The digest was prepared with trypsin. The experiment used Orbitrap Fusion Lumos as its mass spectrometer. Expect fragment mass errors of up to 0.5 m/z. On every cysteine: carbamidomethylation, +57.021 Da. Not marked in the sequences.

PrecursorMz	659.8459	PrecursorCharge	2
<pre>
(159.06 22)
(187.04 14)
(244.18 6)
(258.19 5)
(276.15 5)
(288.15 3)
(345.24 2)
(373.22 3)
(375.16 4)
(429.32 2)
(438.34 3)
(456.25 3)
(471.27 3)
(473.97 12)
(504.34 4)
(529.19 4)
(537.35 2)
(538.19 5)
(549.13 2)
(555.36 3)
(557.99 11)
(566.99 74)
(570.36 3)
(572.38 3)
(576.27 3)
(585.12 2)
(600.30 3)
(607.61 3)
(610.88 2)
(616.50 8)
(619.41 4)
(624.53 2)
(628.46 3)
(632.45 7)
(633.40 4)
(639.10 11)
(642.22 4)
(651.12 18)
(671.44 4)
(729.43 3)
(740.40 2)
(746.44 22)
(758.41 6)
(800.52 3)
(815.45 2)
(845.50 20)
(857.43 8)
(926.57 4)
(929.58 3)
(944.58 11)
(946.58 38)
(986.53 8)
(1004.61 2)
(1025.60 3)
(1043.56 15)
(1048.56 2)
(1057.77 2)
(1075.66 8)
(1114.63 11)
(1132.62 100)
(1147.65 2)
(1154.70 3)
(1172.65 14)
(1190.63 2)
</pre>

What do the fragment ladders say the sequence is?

The precursor ion at m/z 659.8459 carries charge 2+, so its neutral mass is 1317.677 Da.

y-ion series, C-terminus onward, starting at 19.018 (water plus a proton):
y2 276.15: +257.13 = a gap that fits A + W, or C(+57.02) + P, or E + K/Q, or R + T (order open)
y3 375.16: +99.01 = V
y4 504.34: +129.18 = E
y5 632.45: +128.11 = K/Q
y6 746.44: +113.99 = N
y7 845.50: +99.06 = V
y8 946.58: +101.08 = T
y9 1075.66: +129.08 = E
y10 1132.62: +56.96 = G
What remains between the final y ion and the whole peptide (MH+)? 186.06 = a gap that fits W, or A + D, or E + G, or S + V (order open)

Stepping through the b ions from the N-terminus, beginning from a proton (1.007):
b ion 187.04: +186.03 = a gap that fits W, or A + D, or E + G, or S + V (order open)
b ion 244.18: +57.14 = G
b ion 373.22: +129.04 = E
b ion 815.45: +442.23 = a gap that this step does not resolve
b ion 944.58: +129.13 = E
b ion 1043.56: +98.98 = V
b ion 1172.65: +129.09 = E
From the final b ion to the whole peptide (MH+ minus water): 128.02 = K/Q

What the steps support is [gap 186.03]GETVN(K/Q)EVE(K/Q); they leave the rest open.

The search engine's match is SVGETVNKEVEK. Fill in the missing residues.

186.03 Da is SV, whose residues add up to 186.100.
The whole peptide comes to 1317.678 Da, against 1317.677 measured.

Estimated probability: 0.99
Peak identities:
- 276.15: y2
- 375.16: y3
- 504.34: y4
- 632.45: y5
- 746.44: y6
- 845.50: y7
- 946.58: y8
- 473.97: y8²⁺
- 1075.66: y9
- 1132.62: y10
- 566.99: y10²⁺
- 616.50: y11²⁺
- 187.04: b2
- 244.18: b3
- 373.22: b4
- 815.45: b8
- 944.58: b9
- 1043.56: b10
- 1172.65: b11
- 258.19: y2-H2O
- 729.43: y6-NH3
- 929.58: y8-NH3
- 1114.63: y10-H2O
- 557.99: y10-H2O²⁺
- 456.25: b5-H2O
- 555.36: b6-H2O
- 926.57: b9-H2O
- 1025.60: b10-H2O
- 1154.70: b11-H2O
- 159.06: a2
- 345.24: a4
- 651.12: p-H2O²⁺
- 633.40: y5+i